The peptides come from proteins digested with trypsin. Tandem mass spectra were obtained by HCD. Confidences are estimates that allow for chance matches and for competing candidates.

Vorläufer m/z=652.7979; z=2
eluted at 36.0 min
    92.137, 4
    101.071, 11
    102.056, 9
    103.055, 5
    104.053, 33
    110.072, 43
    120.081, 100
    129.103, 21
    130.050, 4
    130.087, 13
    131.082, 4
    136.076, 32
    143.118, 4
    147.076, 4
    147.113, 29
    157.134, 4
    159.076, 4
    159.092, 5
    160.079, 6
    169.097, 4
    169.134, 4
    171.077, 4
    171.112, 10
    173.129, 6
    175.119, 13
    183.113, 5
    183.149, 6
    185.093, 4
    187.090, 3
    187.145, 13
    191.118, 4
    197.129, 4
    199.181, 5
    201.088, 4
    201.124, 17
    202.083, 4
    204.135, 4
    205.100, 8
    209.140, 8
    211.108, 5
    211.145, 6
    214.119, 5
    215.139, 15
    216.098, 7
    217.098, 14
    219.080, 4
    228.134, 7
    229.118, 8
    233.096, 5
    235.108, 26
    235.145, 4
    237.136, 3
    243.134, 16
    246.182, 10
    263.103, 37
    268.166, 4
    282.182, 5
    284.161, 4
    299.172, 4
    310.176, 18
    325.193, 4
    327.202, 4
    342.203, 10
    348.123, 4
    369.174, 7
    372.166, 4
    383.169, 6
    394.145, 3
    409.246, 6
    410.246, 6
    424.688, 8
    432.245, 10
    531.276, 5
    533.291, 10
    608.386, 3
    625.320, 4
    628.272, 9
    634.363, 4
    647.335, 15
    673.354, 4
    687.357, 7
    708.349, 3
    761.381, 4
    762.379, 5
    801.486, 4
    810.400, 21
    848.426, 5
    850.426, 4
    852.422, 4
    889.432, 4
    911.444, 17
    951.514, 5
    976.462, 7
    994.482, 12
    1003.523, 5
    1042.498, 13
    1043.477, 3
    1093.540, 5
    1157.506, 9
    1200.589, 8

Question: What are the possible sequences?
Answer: FDMTYNTGEVK (confidence 99%)

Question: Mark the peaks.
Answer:
120.081 → immonium F
263.103 → b2
104.053 → immonium M
136.076 → immonium Y
147.113 → y1
235.108 → a2
129.103 → y1-H2O
810.400 → y7
201.124 → internal-EV-CO
911.444 → y8
647.335 → y6
130.087 → y1-NH3
1042.498 → y9
246.182 → y2
533.291 → y5
432.245 → y4
102.056 → immonium E
1157.506 → y10
229.118 → internal-EV
205.100 → internal-MT-CO
216.098 → internal-NT
233.096 → internal-MT
211.108 → internal-EV-H2O
159.076 → internal-TG
348.123 → internal-DMT
131.082 → internal-TG-CO
394.145 → b3

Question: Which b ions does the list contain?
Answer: b2 and b3.

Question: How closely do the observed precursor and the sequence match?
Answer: Calculated m/z: 652.7950; error: +4.4 ppm.

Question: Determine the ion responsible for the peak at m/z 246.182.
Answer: You are looking at y2 at m/z 246.182, which corresponds to the last 2 residues (VK), charge 1+.

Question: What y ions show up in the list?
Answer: y1, y2, y4, y5, y6, y7, y8, y9 and y10.